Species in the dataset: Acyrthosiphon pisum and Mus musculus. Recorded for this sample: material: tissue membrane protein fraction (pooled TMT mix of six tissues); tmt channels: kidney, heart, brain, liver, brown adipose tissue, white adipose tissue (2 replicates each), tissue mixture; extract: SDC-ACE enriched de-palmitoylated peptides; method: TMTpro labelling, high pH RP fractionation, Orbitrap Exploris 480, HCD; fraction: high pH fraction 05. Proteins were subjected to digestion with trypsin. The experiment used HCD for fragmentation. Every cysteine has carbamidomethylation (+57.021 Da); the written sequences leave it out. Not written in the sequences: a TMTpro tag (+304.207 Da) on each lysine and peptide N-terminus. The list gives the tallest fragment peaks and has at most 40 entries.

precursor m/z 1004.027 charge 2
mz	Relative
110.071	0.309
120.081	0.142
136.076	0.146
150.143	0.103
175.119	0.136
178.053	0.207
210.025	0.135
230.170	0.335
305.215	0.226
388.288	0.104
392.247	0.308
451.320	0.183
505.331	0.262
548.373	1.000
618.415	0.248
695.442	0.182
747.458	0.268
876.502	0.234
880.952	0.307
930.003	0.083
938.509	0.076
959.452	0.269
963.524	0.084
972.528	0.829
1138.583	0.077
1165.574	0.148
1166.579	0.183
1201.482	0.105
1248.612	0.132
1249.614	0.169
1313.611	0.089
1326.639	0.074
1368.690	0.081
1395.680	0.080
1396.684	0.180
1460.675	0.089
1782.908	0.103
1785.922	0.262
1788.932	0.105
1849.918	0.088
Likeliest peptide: SILEEECM(ox)FPK
Estimated confidence: very high, 99%
Modifications: oxidation on M8 | Calculated mass: 2006.0350 Da | Explained intensity: 47% | Observed mass: 2006.039 Da | Cleavage: one end was not made by the enzyme
Assignments: imm(F) at 120.081; intact tag at 305.215; b1 at 392.247; y1 at 451.320; b2 at 505.331; y2 at 548.373; b3 at 618.415; y3 at 695.442; b4 at 747.458; b5 at 876.502; y5-CH4SO at 938.509; b7 at 1165.574; b7 isotope at 1166.579; b8-CH4SO at 1248.612; b8-CH4SO isotope at 1249.614; b9-CH4SO at 1395.680